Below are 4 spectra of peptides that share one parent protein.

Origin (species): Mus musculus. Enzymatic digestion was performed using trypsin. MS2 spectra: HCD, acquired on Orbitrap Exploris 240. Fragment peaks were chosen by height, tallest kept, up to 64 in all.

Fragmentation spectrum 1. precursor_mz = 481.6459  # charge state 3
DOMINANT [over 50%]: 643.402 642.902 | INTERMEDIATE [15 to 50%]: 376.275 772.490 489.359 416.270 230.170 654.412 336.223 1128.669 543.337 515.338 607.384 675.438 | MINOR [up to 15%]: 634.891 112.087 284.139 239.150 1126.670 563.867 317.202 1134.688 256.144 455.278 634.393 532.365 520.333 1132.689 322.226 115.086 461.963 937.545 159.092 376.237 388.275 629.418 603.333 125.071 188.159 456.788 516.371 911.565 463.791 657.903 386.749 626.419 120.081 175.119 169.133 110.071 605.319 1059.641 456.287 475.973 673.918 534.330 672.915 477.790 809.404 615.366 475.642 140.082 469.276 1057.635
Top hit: [TMT6plex]-SVVRPWIK[TMT6plex] (almost certain, 99%)
Assigned peaks:
  376.275 y(1)
  489.359 y(2)
  675.438 y(3)
  772.490 y(4)
  386.749 y(4)(2+)
  563.867 y(7)(2+)
  317.202 b(1)
  416.270 b(2)
  515.338 b(3)
  336.223 b(4)(2+)
  477.790 b(6)(2+)
  534.330 b(7)(2+)
  911.565 y(5)-17
  456.287 y(5)-17(2+)
  654.412 b(4)-17
  376.237 b(5)-17(2+)
  937.545 b(6)-17
  469.276 b(6)-17(2+)
  388.275 a(2)
  475.642 parent-18(3+)
  475.973 parent-17(3+)
  256.144 internal PW-28
  284.139 internal PW
  112.087 immonium R-17
  159.092 immonium W
  230.170 cleaved tag

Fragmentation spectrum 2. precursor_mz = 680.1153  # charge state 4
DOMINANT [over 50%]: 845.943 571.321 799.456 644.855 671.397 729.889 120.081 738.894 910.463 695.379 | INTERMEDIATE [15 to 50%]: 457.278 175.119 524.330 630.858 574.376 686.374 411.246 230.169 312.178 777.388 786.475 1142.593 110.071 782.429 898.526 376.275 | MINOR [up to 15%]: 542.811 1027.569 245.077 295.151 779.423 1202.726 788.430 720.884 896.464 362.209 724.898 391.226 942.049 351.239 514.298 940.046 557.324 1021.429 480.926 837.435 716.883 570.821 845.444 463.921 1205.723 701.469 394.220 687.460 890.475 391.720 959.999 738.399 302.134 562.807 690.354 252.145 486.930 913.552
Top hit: [TMT6plex]-NK[TMT6plex]PDNGGFTSVDEVQFLVHR (almost certain, 99%)
Assigned peaks:
  175.119 y(1)
  312.178 y(2)
  411.246 y(3)
  524.330 y(4)
  671.397 y(5)
  799.456 y(6)
  898.526 y(7)
  1027.569 y(8)
  1142.593 y(9)
  701.469 b(2)
  351.239 b(2)(2+)
  913.552 b(4)
  457.278 b(4)(2+)
  514.298 b(5)(2+)
  542.811 b(6)(2+)
  571.321 b(7)(2+)
  644.855 b(8)(2+)
  695.379 b(9)(2+)
  738.894 b(10)(2+)
  788.430 b(11)(2+)
  845.943 b(12)(2+)
  910.463 b(13)(2+)
  959.999 b(14)(2+)
  295.151 y(2)-17
  394.220 y(3)-17
  782.429 y(6)-17
  391.720 y(6)-17(2+)
  562.807 b(7)-17(2+)
  686.374 b(9)-18(2+)
  729.889 b(10)-18(2+)
  779.423 b(11)-18(2+)
  837.435 b(12)-17(2+)
  245.077 internal DE
  302.134 internal SVD
  110.071 immonium H
  120.081 immonium F
  230.169 cleaved tag

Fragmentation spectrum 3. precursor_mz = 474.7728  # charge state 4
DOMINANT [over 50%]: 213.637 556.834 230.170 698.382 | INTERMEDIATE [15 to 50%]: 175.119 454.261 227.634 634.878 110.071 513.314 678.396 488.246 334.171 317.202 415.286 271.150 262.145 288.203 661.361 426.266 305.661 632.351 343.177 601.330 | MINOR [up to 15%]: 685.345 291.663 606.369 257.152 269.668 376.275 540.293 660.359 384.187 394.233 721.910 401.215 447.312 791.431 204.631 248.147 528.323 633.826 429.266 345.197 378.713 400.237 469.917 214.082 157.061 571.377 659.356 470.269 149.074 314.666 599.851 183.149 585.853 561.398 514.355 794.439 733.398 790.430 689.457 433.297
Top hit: [TMT6plex]-SHSSGVGK[TMT6plex]PLSPER (almost certain, 99%)
Assigned peaks:
  175.119 y(1)
  401.215 y(3)
  488.246 y(4)
  601.330 y(5)
  698.382 y(6)
  528.323 y(7)(2+)
  556.834 y(8)(2+)
  606.369 y(9)(2+)
  634.878 y(10)(2+)
  678.396 y(11)(2+)
  721.910 y(12)(2+)
  317.202 b(1)
  454.261 b(2)
  227.634 b(2)(2+)
  271.150 b(3)(2+)
  314.666 b(4)(2+)
  685.345 b(5)
  343.177 b(5)(2+)
  599.851 b(8)(2+)
  400.237 b(8)(3+)
  384.187 y(3)-17
  262.145 b(3)-18(2+)
  305.661 b(4)-18(2+)
  334.171 b(5)-18(2+)
  426.266 a(2)
  470.269 parent-18(4+)
  415.286 internal GK[TMT6plex]
  514.355 internal VGK[TMT6plex]
  571.377 internal GVGK[TMT6plex]
  110.071 immonium H
  230.170 cleaved tag

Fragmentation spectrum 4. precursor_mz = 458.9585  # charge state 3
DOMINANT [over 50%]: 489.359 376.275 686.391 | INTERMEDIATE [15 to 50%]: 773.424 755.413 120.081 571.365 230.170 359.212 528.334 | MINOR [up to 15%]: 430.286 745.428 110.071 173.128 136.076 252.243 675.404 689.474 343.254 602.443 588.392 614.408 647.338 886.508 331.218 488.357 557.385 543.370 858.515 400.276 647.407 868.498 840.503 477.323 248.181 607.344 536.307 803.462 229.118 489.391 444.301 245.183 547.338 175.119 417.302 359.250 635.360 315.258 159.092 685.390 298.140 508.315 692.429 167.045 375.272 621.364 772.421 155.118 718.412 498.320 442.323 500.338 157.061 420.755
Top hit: [TMT6plex]-EVIDSIIK[TMT6plex] (almost certain, 98%)
Assigned peaks:
  376.275 y(1)
  489.359 y(2)
  245.183 y(2)(2+)
  602.443 y(3)
  689.474 y(4)
  359.212 b(1)
  571.365 b(3)
  686.391 b(4)
  773.424 b(5)
  886.508 b(6)
  359.250 y(1)-17
  755.413 b(5)-18
  868.498 b(6)-18
  331.218 a(1)
  430.286 a(2)
  543.370 a(3)
  745.428 a(5)
  858.515 a(6)
  229.118 internal ID
  230.170 cleaved tag

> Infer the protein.
Histidine ammonia-lyase (Hal, P35492).

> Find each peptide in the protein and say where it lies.
NKPDNGGFTSVDEVQFLVHR (38-57), EVIDSIIK (151-158), SHSSGVGKPLSPER (193-206), SVVRPWIK (585-592).

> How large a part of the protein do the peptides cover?
8% (50 of 657 residues).